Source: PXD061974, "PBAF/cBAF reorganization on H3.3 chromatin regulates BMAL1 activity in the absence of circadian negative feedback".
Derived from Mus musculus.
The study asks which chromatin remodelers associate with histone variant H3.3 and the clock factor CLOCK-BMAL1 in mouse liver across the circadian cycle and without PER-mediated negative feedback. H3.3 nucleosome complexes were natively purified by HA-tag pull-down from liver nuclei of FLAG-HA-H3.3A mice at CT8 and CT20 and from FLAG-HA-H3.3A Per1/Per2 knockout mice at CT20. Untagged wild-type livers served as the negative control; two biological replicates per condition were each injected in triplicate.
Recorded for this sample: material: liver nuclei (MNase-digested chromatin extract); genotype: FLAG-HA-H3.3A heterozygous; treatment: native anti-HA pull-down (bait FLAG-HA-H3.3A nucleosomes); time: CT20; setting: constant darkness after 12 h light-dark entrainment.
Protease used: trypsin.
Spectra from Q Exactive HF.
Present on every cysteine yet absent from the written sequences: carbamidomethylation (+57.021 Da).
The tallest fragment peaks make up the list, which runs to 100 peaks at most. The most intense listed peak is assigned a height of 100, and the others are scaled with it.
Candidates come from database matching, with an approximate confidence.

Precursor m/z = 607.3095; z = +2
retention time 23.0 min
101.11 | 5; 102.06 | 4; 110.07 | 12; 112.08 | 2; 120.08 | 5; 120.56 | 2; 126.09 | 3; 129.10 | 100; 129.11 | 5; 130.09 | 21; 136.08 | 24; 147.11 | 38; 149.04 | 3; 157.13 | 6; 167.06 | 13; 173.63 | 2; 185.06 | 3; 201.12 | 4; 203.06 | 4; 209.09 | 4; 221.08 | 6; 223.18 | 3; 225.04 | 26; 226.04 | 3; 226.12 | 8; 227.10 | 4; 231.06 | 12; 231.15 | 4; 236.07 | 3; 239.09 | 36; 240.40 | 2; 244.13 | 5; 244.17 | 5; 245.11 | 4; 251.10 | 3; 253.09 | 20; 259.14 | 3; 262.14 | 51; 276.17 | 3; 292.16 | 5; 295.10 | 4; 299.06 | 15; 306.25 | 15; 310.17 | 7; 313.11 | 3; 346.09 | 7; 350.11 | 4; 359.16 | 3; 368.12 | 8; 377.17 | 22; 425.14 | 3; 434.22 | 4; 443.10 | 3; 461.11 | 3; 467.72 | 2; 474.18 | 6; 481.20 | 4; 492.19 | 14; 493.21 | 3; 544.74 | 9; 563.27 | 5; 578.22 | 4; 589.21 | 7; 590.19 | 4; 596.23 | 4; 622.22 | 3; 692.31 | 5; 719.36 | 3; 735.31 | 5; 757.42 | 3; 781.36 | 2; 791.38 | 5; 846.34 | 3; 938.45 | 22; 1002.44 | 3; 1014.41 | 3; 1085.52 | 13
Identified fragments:
129.10  y1-H2O
147.11  y1
938.45  b8
130.09  y1-NH3
1085.52  y9
120.08  immonium F
791.38  y7
692.31  y6
563.27  y5
101.11  a1
434.22  y4
102.06  immonium E
276.17  b2
259.14  b2-NH3
Sequences that fit:
1. KFFVEESAEK: 0.99
PTMs: none | Molecular formula: C56H84N12O18 | Calculated mass: 1212.6027 Da | Share of listed intensity explained: 33% | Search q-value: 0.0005 | Measured neutral mass: 1212.604 Da | Order not shown by the fragments: S7-A8